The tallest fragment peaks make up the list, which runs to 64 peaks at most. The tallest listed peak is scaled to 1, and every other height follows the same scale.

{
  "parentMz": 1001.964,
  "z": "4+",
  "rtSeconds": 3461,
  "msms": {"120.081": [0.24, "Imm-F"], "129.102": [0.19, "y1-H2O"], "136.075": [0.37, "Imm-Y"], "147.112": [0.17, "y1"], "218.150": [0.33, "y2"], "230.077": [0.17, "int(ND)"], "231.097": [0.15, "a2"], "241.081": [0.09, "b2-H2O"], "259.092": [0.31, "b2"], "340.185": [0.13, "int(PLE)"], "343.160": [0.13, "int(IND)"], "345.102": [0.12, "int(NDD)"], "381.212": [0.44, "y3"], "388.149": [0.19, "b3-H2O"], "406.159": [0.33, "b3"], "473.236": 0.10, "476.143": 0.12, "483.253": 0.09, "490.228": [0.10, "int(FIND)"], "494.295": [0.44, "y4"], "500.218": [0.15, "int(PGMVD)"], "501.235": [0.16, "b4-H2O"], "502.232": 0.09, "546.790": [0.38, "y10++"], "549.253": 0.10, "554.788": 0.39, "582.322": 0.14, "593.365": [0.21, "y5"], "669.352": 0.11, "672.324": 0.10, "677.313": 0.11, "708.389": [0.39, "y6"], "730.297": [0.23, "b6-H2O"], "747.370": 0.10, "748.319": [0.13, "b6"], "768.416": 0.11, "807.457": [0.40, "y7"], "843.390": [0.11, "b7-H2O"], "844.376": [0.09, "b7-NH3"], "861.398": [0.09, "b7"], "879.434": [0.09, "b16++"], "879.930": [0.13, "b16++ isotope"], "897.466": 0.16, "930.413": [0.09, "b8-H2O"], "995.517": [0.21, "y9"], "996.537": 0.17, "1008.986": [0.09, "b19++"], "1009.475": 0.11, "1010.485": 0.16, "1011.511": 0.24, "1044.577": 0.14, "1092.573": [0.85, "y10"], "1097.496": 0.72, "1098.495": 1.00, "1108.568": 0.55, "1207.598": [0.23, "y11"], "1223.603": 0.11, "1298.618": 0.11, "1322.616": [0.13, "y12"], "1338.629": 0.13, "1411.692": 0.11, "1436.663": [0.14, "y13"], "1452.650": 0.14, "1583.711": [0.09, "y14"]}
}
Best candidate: EEFINDISGGKPLEVEMAGIEYM[Oxidation]NDDPGMVDVLYAK
Confidence: 0.70
Alternative assignments: EEFINDISGGKPLEVEM[Oxidation]AGIEYMNDDPGMVDVLYAK - 0.20; EEFINDISGGKPLEVEMAGIEYMNDDPGM[Oxidation]VDVLYAK - 0.10
The fragments leave the site open.
Protein: Activating signal cointegrator 1 complex subunit 1 (ASCC1, Q8N9N2)
Residues: 233-268

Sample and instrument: Taxonomy: Homo sapiens. Digestion enzyme: trypsin. Fragmentation technique: HCD.